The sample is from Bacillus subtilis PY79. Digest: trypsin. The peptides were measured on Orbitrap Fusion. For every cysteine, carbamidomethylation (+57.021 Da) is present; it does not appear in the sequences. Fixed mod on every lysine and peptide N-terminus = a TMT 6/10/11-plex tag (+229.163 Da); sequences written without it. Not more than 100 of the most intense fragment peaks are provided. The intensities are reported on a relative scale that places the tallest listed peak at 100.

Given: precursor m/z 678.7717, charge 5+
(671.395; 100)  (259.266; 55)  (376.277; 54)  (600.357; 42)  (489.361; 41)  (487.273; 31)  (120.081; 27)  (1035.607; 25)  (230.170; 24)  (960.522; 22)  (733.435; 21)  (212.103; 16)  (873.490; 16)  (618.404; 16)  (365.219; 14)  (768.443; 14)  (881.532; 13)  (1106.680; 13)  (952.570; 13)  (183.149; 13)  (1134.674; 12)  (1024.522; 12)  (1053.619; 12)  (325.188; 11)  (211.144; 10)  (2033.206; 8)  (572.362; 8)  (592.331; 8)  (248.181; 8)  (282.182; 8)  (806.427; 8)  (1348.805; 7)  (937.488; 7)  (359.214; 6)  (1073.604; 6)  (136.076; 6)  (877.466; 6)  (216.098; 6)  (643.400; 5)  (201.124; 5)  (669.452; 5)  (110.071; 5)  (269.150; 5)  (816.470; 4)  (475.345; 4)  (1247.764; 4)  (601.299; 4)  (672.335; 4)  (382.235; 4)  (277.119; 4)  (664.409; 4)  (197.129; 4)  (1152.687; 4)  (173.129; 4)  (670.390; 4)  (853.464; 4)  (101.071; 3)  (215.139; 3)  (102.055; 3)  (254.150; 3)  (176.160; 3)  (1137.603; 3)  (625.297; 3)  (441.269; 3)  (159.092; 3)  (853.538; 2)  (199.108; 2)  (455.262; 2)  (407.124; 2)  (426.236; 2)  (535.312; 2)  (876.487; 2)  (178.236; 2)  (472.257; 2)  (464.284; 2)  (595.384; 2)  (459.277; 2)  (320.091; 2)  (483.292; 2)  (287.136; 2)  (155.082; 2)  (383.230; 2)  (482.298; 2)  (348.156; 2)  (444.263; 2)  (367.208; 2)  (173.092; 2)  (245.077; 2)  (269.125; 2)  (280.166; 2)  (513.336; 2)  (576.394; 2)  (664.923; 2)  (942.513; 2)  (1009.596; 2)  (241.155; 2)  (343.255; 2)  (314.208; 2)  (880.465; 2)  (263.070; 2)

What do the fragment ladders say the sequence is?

Precursor at m/z 678.7717 and 5+, hence neutral mass 3388.822 Da.

With water plus a proton (19.018) as the starting point, the y ladder from the C-terminus reads:
y1 376.277: +357.259 = K(+229.16)
y2 489.361: +113.084 = L/I
y3 618.404: +129.043 = E
y4 733.435: +115.031 = D
y5 880.465: +147.030 = M(+15.99)
y6 937.488: +57.023 = G
y7 1024.522: +87.034 = S
y8 1137.603: +113.081 = L/I
Intact peptide (MH+) less the final y ion: 2252.23 = a gap, not read here

From the N-terminus, the b series, with one proton (1.007) as its origin:
b1 359.214: +358.207 = E with the terminal +229.16
b2 487.273: +128.059 = Q
b3 600.357: +113.084 = L/I
b4 671.395: +71.038 = A
b5 768.443: +97.048 = P
b6 881.532: +113.089 = L/I
b7 952.570: +71.038 = A
b8 1053.619: +101.049 = T
b9 1152.687: +99.068 = V

Given the precursor mass, the b ion at 1152.687 and the y ion at 1137.603 break bonds that are 1100.55 apart: a gap, not read here

These singly charged ions give only part of the sequence: EQLAPLATV[gap 1100.55]LSGM(ox)DELK. Mass does not tell L from I, so L stands for either.

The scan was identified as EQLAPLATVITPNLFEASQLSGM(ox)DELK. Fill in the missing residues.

Gap 1100.55 -> ITPNLFEASQ (1100.550)
Calculated mass 3388.821 Da; observed 3388.822 Da.

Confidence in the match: high, 99%
Assigned peaks:
101.071	Imm-Q
102.055	Imm-E
120.081	Imm-F
155.082	internal AT-H2O
173.092	internal AT
173.129	internal TV-CO
183.149	internal PL-CO
197.129	internal IT-H2O
199.108	internal TP
201.124	internal TV
211.144	internal PL
212.103	internal PN
215.139	internal IT
216.098	internal SQ
230.170	tag ion
245.077	internal DE
263.070	internal M(ox)D
269.125	internal ASQ-H2O
277.119	internal FE
282.182	internal LAP
287.136	internal ASQ
314.208	internal TVI
320.091	internal GM(ox)D
325.188	internal PNL
348.156	internal FEA
359.214	b(1)
376.277	y(1)
383.230	internal PLAT
407.124	internal SGM(ox)D
426.236	internal ITPN
459.277	a(2)
472.257	internal PNLF
482.298	internal PLATV
487.273	b(2)
489.361	y(2)
572.362	a(3)
595.384	internal PLATVI
600.357	b(3)
601.299	internal PNLFE
618.404	y(3)
643.400	a(4)
671.395	b(4)
672.335	internal PNLFEA
733.435	y(4)
768.443	b(5)
816.470	y(5)-CH4SO
853.538	a(6)
873.490	y(6)-CH4SO
880.465	y(5)
881.532	b(6)
937.488	y(6)
952.570	b(7)
960.522	y(7)-CH4SO
1024.522	y(7)
1035.607	b(8)-H2O
1053.619	b(8)
1073.604	y(8)-CH4SO
1134.674	b(9)-H2O
1137.603	y(8)
1152.687	b(9)
1247.764	b(10)-H2O
1348.805	b(11)-H2O